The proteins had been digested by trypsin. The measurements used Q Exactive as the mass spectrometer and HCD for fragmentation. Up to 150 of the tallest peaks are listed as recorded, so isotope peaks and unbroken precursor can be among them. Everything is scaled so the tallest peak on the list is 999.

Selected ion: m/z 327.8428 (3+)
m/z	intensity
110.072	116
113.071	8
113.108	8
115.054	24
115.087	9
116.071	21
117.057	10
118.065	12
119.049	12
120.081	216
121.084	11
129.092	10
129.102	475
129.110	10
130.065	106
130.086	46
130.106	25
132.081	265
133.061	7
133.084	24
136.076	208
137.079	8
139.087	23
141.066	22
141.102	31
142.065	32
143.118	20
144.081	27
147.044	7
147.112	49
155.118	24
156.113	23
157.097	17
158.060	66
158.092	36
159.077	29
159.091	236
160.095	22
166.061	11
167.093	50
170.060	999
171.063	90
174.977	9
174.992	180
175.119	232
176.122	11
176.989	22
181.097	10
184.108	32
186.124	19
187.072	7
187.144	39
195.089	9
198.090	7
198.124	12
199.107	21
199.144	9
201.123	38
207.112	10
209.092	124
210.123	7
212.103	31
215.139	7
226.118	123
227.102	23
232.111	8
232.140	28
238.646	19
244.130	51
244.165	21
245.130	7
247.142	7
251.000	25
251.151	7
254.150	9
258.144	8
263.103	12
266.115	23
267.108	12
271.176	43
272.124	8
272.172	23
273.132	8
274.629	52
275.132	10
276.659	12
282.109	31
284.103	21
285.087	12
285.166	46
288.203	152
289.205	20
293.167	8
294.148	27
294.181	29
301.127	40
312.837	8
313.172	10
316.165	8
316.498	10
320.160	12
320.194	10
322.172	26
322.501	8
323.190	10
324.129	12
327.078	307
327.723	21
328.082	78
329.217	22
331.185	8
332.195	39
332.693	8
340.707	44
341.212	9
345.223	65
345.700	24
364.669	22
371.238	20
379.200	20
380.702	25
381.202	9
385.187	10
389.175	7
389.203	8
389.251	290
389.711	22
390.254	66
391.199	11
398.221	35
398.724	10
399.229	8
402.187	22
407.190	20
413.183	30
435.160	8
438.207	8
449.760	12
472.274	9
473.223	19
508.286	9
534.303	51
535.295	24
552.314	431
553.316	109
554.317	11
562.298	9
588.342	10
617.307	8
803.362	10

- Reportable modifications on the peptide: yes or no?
  No, there is none to report.

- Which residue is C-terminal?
  The residue is arginine (R).

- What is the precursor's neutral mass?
  Neutral mass: 980.507 Da; formula: (m/z − 1.00728) × 3.

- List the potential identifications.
  1. WDKYTIR - 99%

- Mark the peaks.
  552.31 (y4); 389.25 (y3); 159.09 (Imm-W); 175.12 (y1); 136.08 (Imm-Y); 288.20 (y2); 553.32 (y4 iso1); 390.25 (y3 iso1); 534.30 (y4-H2O); 340.71 (y5²⁺); 271.18 (y2-NH3); 332.20 (y5-NH3²⁺); 158.09 (y1-NH3); 398.22 (y6²⁺); 413.18 (b3-NH3); 389.71 (y6-NH3²⁺); 160.10 (Imm-W iso1); 284.10 (b2-H2O); 407.19 (internal DKY); 371.24 (y3-H2O); 289.21 (y2 iso1); 186.12 (y3-H2O²⁺); 276.66 (y4²⁺); 554.32 (y4 iso2); 176.12 (y1 iso1); 398.72 (y6²⁺ iso1); 341.21 (y5²⁺ iso1); 399.23 (y6²⁺ iso2); 332.69 (y5-NH3²⁺ iso1); 137.08 (Imm-Y iso1)

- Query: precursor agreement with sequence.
  m/z calculated: 327.8433. Resulting error: -1.4 ppm.